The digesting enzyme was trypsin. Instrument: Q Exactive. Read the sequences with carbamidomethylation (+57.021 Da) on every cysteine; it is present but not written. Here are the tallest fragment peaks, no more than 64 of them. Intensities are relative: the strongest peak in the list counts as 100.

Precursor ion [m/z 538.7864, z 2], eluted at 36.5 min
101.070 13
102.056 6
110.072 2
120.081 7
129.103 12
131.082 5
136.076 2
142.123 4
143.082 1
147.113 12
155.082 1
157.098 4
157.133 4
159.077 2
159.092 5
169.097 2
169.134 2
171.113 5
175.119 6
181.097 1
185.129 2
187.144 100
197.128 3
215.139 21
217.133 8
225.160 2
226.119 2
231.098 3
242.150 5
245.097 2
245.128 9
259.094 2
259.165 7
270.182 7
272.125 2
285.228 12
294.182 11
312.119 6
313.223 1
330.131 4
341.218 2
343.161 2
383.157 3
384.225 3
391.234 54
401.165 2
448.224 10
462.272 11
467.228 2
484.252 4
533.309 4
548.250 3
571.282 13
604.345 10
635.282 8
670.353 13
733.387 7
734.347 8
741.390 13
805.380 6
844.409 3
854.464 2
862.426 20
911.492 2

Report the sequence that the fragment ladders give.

Precursor m/z = 538.7864, charge = 2+, neutral mass = 1075.558 Da.

Start at 19.018 (water plus a proton) and follow the y series from the C-terminus:
y1 147.113: +128.095 = K
y2 294.182: +147.069 = F
y3 391.234: +97.052 = P
y4 462.272: +71.038 = A
y5 533.309: +71.037 = A
y6 604.345: +71.036 = A
y7 733.387: +129.042 = E
y8 862.426: +129.039 = E
MH+ - last y ion: 214.14 = perhaps L/I + T (order unknown)

Partial sequence: [214.14]EEAAAPFK.

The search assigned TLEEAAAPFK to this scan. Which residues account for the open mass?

The gap of 214.14 is TL, calculated 214.132.
Whole peptide: calculated 1075.555 Da, measured 1075.558.

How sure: very strong, 99%
Labelled peaks:
102.056  imm E
120.081  imm F
129.103  y1-18
143.082  int. AA
147.113  y1
169.097  int. AP
187.144  a2
197.128  b2-18
215.139  b2
217.133  int. PF-28
231.098  int. EE-28
245.128  int. PF
259.094  int. EE
272.125  int. EAA
294.182  y2
312.119  int. EEA-18
330.131  int. EEA
343.161  int. EAAA
391.234  y3
401.165  int. EEAA
462.272  y4
533.309  y5
604.345  y6
733.387  y7
862.426  y8